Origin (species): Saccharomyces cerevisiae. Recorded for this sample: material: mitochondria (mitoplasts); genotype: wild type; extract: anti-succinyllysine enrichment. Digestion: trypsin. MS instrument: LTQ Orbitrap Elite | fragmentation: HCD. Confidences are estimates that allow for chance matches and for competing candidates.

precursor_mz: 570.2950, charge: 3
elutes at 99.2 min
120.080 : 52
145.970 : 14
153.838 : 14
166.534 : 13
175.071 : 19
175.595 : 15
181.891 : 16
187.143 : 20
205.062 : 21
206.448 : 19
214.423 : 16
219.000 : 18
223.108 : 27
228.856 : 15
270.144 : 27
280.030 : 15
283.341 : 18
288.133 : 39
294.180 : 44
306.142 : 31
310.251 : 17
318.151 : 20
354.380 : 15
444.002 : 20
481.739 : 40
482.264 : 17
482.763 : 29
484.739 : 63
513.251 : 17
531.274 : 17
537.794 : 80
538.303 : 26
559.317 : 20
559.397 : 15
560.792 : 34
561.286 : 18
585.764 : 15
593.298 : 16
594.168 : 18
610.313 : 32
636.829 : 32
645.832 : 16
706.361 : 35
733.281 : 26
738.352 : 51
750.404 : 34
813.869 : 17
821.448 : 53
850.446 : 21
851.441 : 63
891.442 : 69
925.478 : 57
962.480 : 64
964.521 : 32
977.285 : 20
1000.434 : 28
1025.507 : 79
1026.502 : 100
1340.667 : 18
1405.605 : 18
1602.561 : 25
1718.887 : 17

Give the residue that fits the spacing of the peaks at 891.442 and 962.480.
The residue matching the gap of 71.038 is alanine (A), residue mass 71.037.

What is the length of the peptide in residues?
Length: 16 residues.

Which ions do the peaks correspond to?
- imm. F, 120.080
- b3-H2O, 288.133
- y8 2+, 481.739
- y9 2+, 531.274
- y11 2+, 610.313
- y12-H2O 2+, 636.829
- y12 2+, 645.832
- y5, 706.361
- y7, 891.442
- y8, 962.480

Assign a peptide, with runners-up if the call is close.
ASFIAGTVAGQM(+15.99)K(+100.02)GVR
Posterior probability: 90%
Competing matches: none in contention

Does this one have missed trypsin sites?
No.